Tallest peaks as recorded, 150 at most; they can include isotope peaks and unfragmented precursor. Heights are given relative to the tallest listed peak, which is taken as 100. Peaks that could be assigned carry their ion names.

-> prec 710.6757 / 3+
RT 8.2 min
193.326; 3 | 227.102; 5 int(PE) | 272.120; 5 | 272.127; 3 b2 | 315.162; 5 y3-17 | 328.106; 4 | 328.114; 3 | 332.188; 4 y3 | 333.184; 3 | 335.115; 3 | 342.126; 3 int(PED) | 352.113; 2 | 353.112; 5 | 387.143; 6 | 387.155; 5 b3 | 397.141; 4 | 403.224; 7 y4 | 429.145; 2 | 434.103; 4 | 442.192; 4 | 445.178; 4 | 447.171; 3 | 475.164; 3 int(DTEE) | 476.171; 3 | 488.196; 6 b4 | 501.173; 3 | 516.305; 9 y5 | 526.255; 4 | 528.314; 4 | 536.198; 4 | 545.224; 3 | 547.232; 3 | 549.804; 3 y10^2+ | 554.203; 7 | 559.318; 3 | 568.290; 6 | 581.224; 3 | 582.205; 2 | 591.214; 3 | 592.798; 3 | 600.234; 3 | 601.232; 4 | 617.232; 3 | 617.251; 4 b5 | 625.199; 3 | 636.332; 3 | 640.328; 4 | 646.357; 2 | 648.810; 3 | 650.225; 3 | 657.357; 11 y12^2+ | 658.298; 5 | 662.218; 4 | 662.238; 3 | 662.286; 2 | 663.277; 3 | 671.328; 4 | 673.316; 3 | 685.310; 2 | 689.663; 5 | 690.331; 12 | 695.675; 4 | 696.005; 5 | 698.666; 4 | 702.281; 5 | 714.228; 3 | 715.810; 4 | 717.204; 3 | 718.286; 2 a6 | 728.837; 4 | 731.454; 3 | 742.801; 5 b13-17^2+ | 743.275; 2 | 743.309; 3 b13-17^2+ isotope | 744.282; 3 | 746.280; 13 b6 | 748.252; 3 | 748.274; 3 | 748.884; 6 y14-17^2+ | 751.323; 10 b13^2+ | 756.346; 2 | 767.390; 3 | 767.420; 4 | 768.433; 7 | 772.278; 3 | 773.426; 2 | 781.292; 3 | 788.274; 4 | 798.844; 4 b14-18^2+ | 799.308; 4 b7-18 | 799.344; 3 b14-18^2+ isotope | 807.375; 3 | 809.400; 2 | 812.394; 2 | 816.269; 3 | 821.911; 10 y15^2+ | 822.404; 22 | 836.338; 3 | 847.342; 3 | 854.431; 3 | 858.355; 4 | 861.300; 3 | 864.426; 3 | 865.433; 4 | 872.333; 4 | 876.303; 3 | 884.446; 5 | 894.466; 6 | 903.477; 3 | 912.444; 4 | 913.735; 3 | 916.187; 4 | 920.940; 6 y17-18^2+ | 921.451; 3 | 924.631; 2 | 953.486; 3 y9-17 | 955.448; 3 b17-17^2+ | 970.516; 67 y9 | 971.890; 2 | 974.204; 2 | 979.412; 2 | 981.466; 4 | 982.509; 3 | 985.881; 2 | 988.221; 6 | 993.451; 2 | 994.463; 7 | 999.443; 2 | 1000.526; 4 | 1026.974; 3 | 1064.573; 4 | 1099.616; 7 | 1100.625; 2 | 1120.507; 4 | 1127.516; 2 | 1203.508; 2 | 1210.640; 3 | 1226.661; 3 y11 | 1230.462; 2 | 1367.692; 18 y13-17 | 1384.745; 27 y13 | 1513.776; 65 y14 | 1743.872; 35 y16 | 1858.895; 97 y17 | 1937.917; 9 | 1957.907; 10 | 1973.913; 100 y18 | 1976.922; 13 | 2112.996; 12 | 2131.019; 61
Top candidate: (cam)-VDDTEEASQKPEDILAQGK
Confidence: 85%
Elemental formula: C88H144N24O37 | Monoisotopic mass: 2129.0124 Da | Explained intensity: 52% | Bond coverage: 14 of 18 | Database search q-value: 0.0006 | Protein: Cilia- and flagella-associated protein 251 (Cfap251, E9Q743) | Location: 335-353 | Species: Mus musculus | Residues the ladder does not order: P11-D13, Q17-K19

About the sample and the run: Origin (species): Mus musculus. Anti-FLAG immunoprecipitation of testis lysates, or biotin proximity labelling (250 µM biotin, 16 h) of cauda epididymal sperm followed by streptavidin pull-down; nanoLC C18 reversed-phase coupled to a timsTOF Pro, Mascot/SwissProt search, Scaffold quantification. Enzymatic digestion was performed using trypsin.